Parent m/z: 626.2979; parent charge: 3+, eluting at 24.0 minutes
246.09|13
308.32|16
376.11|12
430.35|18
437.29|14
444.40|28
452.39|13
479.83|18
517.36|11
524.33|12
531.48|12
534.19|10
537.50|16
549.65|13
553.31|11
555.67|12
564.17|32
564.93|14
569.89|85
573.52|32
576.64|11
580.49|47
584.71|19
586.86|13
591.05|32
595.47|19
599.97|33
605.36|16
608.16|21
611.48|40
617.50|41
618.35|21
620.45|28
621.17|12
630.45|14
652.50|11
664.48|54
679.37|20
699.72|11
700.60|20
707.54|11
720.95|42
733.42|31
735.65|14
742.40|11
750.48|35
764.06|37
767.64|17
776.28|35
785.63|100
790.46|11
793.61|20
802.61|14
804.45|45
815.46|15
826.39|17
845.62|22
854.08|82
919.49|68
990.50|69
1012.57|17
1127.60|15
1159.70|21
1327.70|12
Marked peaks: {"246.09": "y2 +AR", "517.36": "y5 +AAE", "618.35": "y6 +T", "733.42": "y7 +D", "804.45": "y8 +A", "919.49": "y9 +D", "990.50": "y10 +A", "1127.60": "y11 +H", "599.97": "y12²⁺ +A", "1327.70": "y13 +E", "664.48": "y13²⁺", "720.95": "y14²⁺ +L", "785.63": "y15²⁺ +E", "854.08": "y16²⁺ +H", "569.89": "y16³⁺", "308.32": "b2 +[+57.0215]-LH", "437.29": "b3 +E", "679.37": "b5 +LE", "750.48": "b6 +A", "444.40": "b7²⁺ +H", "479.83": "b8²⁺ +A", "537.50": "b9²⁺ +D", "630.45": "b11²⁺ +AD", "707.54": "b13-H2O²⁺", "620.45": "prec-H2O³⁺"}
Top candidate: [+57.0215]-LHELEAHADADTAAEAR, 50% / LH[+57.0215]ELEAHADADTAAEAR, 30%
Positional isomers that this scan does not fully resolve.

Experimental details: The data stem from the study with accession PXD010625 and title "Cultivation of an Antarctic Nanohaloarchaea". The sample: run type: fraction series; organism: Candidatus Nanohaloarchaeum antarcticus with Halorubrum lacusprofundi (enrichment co-culture); material: cells (whole cell protein extract); extract: SDS-PAGE gel slice, in-gel trypsin digest; fraction: gel slice 52-95 kDa. Proteins were proteolysed with trypsin. Mass spectrometer: Orbitrap Fusion Lumos. Fragment masses are of low resolution, good to about 0.5 m/z.